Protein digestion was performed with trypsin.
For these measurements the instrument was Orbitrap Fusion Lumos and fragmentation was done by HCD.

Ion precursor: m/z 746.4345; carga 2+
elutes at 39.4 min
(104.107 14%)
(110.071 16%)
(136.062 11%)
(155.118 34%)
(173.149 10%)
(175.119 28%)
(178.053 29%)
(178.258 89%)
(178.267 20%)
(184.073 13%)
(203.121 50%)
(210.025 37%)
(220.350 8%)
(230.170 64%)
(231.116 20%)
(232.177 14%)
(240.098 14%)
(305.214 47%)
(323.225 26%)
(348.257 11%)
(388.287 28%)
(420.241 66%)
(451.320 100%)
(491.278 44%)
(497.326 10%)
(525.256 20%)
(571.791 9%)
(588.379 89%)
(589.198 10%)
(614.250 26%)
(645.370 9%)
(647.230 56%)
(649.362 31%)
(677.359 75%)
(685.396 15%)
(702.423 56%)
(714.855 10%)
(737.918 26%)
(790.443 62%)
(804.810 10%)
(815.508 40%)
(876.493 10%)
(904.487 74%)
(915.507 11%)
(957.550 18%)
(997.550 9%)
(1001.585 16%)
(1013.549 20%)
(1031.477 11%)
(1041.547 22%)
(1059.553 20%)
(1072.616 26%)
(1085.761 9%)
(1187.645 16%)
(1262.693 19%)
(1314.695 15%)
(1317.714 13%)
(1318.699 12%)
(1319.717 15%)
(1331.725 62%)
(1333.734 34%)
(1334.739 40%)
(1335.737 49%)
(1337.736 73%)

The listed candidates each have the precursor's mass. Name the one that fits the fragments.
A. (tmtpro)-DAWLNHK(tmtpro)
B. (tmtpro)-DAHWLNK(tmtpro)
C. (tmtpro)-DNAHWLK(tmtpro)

A fits best. Matched b and y ion counts: 12 for A, 6 for B and 4 for C.

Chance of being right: 99%
Assigned peaks: 451.32 is y1 +K(tmtpro), 588.38 is y2 +H, 702.42 is y3 +N, 815.51 is y4 +L, 1001.59 is y5 +W, 1072.62 is y6 +A, 420.24 is b1 +(tmtpro)-D, 491.28 is b2 +A, 677.36 is b3 +W, 790.44 is b4 +L, 904.49 is b5 +N, 1041.55 is b6 +H, 685.40 is y3-NH3, 649.36 is a3, 876.49 is a5, 1013.55 is a6, 737.92 is precursor-NH3 2+, 110.07 is imm(H), 305.21 is intact tag